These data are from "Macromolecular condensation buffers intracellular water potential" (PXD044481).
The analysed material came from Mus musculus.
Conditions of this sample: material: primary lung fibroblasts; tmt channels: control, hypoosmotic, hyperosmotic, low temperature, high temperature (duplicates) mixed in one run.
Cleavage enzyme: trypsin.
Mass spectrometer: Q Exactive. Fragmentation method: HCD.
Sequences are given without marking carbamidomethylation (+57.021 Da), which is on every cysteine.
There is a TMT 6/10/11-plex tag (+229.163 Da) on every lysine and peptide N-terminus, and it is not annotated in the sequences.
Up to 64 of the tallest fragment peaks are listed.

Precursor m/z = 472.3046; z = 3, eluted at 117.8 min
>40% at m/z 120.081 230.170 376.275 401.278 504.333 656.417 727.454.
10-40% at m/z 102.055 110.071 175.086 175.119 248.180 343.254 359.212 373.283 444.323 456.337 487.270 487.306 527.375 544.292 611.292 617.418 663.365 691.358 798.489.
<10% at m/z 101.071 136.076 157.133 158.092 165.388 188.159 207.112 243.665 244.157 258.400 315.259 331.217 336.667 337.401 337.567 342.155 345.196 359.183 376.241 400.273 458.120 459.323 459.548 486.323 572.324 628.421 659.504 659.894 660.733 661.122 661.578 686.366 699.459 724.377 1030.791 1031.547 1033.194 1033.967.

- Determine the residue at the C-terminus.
  K (lysine).

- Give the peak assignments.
  101.071 [Q immonium]; 102.055 [E immonium]; 230.170 [whole tag]; 244.157 [y2-NH3^2]; 315.259 [a1]; 343.254 [b1]; 376.275 [y1]; 456.337 [b2]; 486.323 [y2-H2O]; 487.306 [y2-NH3]; 504.333 [y2]; 527.375 [b3]; 617.418 [y3]; 628.421 [a4]; 656.417 [b4]; 699.459 [a5]; 727.454 [b5]; 798.489 [b6]

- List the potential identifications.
  LLAEAALQK (99%)

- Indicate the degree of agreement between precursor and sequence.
  m/z calculated: 472.3060. Resulting error: -2.9 ppm.